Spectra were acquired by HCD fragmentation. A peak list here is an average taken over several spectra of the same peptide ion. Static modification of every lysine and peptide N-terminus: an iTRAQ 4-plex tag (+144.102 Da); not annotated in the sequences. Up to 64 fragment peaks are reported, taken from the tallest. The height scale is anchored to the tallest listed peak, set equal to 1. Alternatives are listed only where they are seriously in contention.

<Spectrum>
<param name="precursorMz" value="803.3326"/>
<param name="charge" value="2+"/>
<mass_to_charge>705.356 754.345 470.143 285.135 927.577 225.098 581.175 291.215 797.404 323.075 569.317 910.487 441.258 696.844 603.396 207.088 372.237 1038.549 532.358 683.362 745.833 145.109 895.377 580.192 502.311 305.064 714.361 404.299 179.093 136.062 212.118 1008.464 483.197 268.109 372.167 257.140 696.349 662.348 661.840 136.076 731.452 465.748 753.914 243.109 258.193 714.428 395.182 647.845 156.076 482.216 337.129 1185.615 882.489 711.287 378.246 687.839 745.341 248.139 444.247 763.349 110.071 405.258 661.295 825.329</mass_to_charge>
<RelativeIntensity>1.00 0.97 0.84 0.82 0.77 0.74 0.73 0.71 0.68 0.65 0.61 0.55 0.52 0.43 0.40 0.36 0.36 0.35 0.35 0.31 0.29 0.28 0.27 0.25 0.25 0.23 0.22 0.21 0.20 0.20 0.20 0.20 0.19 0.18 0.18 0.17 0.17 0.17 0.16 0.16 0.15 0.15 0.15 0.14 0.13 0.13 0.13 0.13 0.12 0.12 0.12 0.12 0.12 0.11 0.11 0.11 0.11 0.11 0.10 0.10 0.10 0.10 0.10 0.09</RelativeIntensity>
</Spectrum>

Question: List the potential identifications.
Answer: LNS(ph)QNNIQFHS(ph)
How sure: secure

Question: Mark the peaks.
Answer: p-H3PO4^2+ at 754.345, y3 at 470.143, internal FH at 285.135, y2-H3PO4 at 225.098, y4-NH3 at 581.175, b6-H3PO4 at 797.404, y2 at 323.075, b4-H3PO4 at 569.317, b7-H3PO4 at 910.487, b3-H3PO4 at 441.258, b2 at 372.237, b8-H3PO4 at 1038.549, b5-H3PO4 at 683.362, whole tag at 145.109, b6 at 895.377, y4-H2O at 580.192, y2-H2O at 305.064, b7 at 1008.464, y3-H3PO4 at 372.167, internal FH-CO at 257.140, b10-H3PO4^2+ 13C at 662.348, b10-H3PO4^2+ at 661.840, internal QN at 243.109, b1 at 258.193, b9-H3PO4 at 1185.615, y5 at 711.287, Imm-H at 110.071, y6 at 825.329

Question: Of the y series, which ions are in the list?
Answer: y2, y3, y5 and y6.

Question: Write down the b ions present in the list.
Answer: b1, b2, b6 and b7.